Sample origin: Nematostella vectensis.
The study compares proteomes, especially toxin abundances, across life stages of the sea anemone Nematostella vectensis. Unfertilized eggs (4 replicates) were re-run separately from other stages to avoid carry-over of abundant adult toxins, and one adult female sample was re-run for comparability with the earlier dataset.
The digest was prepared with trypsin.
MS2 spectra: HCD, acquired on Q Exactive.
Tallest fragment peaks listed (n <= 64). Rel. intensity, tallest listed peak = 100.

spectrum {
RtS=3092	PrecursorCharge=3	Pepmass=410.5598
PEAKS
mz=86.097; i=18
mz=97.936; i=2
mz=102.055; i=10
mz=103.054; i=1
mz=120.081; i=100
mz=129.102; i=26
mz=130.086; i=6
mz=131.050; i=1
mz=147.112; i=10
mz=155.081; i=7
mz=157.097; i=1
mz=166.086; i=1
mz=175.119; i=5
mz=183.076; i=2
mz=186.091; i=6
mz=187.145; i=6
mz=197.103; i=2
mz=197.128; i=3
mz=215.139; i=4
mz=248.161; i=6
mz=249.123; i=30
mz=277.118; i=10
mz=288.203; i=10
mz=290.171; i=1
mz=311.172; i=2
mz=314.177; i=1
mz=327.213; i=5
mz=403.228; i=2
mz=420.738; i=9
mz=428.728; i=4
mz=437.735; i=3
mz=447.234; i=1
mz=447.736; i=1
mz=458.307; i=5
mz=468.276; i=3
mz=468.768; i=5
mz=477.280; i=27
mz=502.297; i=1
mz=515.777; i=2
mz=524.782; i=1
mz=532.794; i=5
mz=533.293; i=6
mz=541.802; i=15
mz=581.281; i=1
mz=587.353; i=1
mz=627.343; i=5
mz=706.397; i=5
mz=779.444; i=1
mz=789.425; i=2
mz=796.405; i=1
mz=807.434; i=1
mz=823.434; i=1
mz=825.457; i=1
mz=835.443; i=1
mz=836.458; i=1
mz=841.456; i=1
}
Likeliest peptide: FELGRPPANTK
Confidence: near certain, 99%
Alternative assignments: none found
Modified residues: none | Formula: C55H88N16O16 | Protein's organism: Nematostella vectensis | Precursor neutral mass: 1228.658 Da | Order not shown by the fragments: G4-R5, P6-N9
Fragment assignments: 86.097 = imm L/I, 102.055 = imm E, 120.081 = imm F, 129.102 = y1-H2O, 130.086 = y1-NH3, 147.112 = y1, 248.161 = y2, 249.123 = a2, 277.118 = b2, 314.177 = y6^2+, 327.213 = internal LGR, 420.738 = y8^2+, 468.276 = y9-H2O^2+, 468.768 = y9-NH3^2+, 477.280 = y9^2+, 532.794 = y10-H2O^2+, 533.293 = y10-NH3^2+, 541.802 = y10^2+, 627.343 = y6, 823.434 = y8-NH3